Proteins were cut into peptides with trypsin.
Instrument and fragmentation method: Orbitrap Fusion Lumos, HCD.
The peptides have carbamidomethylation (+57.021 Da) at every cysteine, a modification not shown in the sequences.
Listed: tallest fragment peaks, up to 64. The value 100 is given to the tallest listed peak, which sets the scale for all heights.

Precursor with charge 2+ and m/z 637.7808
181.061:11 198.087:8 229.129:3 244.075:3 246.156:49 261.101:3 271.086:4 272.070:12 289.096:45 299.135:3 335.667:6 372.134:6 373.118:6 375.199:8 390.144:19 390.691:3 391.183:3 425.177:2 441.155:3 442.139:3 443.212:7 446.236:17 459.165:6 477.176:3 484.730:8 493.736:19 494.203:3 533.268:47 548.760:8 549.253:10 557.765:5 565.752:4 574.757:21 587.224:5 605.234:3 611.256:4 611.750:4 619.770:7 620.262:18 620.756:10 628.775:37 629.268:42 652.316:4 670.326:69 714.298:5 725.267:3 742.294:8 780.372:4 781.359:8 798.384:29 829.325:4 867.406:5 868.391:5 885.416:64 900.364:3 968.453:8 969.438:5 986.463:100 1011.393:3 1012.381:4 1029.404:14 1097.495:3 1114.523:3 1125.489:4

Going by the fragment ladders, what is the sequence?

For precursor m/z 637.7808 and charge 2+: neutral mass 1273.547 Da.

Take water plus a proton (19.018) as the start and read the y series from the C-terminus:
y2 246.156: +227.138 = a gap that could be A + R, or L/I + N, or Q + V
y3 375.199: +129.043 = E
y4 446.236: +71.037 = A
y5 533.268: +87.032 = S
y6 670.326: +137.058 = H
y7 798.384: +128.058 = Q
y8 885.416: +87.032 = S
y9 986.463: +101.047 = T
y10 1114.523: +128.060 = Q
The last y ion falls 160.03 short of MH+, which corresponds to C(+57.02)

b series, reading in from the N-terminus, initial value a proton (1.007):
b2 289.096: +288.089 = a gap that could be C(+57.02) + Q
b3 390.144: +101.048 = T
b4 477.176: +87.032 = S
b5 605.234: +128.058 = Q
b6 742.294: +137.060 = H
b7 829.325: +87.031 = S
b8 900.364: +71.039 = A
b9 1029.404: +129.040 = E
(MH+ - H2O) less the final b ion: 227.14 = a gap that could be A + R, or L/I + N, or Q + V

Combined: CQTSQHSAE[gap 227.138]. These steps give only the mass of each gap.

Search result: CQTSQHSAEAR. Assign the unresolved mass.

- AR: calculated 227.138, observed 227.138
Whole peptide: calculated 1273.547 Da, measured 1273.547.

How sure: 99%
Labelled peaks: {"y2-NH3": 229.129, "y2": 246.156, "a2": 261.101, "b2-H2O": 271.086, "b2-NH3": 272.070, "b2": 289.096, "y6(2+)": 335.667, "b3-H2O": 372.134, "b3-NH3": 373.118, "y3": 375.199, "b3": 390.144, "y7-H2O(2+)": 390.691, "y7-NH3(2+)": 391.183, "internal HSAE": 425.177, "y8(2+)": 443.212, "y4": 446.236, "b4-H2O": 459.165, "b4": 477.176, "y9-H2O(2+)": 484.730, "y9(2+)": 493.736, "y5": 533.268, "y10-H2O(2+)": 548.760, "y10-NH3(2+)": 549.253, "y10(2+)": 557.765, "b5-H2O": 587.224, "b5": 605.234, "precursor-H2O(2+)": 628.775, "precursor-NH3(2+)": 629.268, "y6-H2O": 652.316, "y6": 670.326, "a6": 714.298, "b6-NH3": 725.267, "b6": 742.294, "y7-H2O": 780.372, "y7-NH3": 781.359, "y7": 798.384, "b7": 829.325, "y8-H2O": 867.406, "y8-NH3": 868.391, "y8": 885.416, "b8": 900.364, "y9-H2O": 968.453, "y9-NH3": 969.438, "y9": 986.463, "b9-H2O": 1011.393, "b9-NH3": 1012.381, "b9": 1029.404, "y10-NH3": 1097.495, "y10": 1114.523}